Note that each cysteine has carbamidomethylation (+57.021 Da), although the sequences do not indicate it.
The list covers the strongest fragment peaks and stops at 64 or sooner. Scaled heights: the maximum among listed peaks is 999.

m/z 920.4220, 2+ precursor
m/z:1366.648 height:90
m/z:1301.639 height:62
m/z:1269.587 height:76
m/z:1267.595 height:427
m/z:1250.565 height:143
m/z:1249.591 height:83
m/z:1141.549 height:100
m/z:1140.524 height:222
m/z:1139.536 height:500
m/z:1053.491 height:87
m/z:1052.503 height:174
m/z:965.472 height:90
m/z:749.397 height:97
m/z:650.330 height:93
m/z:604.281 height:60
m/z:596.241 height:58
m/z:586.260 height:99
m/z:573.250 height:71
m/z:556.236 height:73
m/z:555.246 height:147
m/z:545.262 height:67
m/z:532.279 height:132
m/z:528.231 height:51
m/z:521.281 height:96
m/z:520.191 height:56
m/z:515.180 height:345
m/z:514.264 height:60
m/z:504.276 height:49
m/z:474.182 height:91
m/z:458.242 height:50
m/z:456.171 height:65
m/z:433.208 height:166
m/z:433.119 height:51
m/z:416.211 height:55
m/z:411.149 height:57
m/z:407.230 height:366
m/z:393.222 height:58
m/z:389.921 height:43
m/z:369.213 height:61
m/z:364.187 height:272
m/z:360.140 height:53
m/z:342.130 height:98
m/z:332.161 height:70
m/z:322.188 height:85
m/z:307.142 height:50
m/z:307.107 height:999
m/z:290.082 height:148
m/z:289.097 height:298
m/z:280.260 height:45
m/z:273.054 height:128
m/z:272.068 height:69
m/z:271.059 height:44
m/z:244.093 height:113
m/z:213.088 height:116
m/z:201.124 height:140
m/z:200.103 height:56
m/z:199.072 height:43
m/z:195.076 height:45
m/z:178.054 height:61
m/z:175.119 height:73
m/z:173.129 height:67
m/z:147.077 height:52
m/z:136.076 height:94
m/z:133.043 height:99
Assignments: 175.12 [y1] | 213.09 [b2-18] | 322.19 [y2] | 342.13 [b3-18] | 360.14 [b3] | 393.22 [y3] | 456.17 [b4-18] | 474.18 [b4] | 521.28 [y4] | 555.25 [b5-18] | 556.24 [b5-17] | 573.25 [b5] | 650.33 [y5] | 749.40 [y6] | 965.47 [y8] | 1052.50 [y9] | 1139.54 [y10] | 1249.59 [y11-18] | 1250.57 [y11-17] | 1267.60 [y11] | 1366.65 [y12]
Top hit: ETENVQSSSEVEQAFR
ID confidence: 0.99
Close rivals: -
Modifications: none
Precursor mass error: +0.7 ppm
Intensity explained: 34%
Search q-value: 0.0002
From protein: Spectrin alpha chain (RRG08_019058, A0AAE1A5N0)
Position in protein: 2379-2394

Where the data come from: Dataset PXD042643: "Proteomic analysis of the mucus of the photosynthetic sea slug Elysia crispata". Sampled organism(s): Elysia crispata. Experimental condition: material: mucus; time: adult. Proteins were cut into peptides with trypsin. Tandem mass spectra were obtained on Q Exactive by means of HCD fragmentation.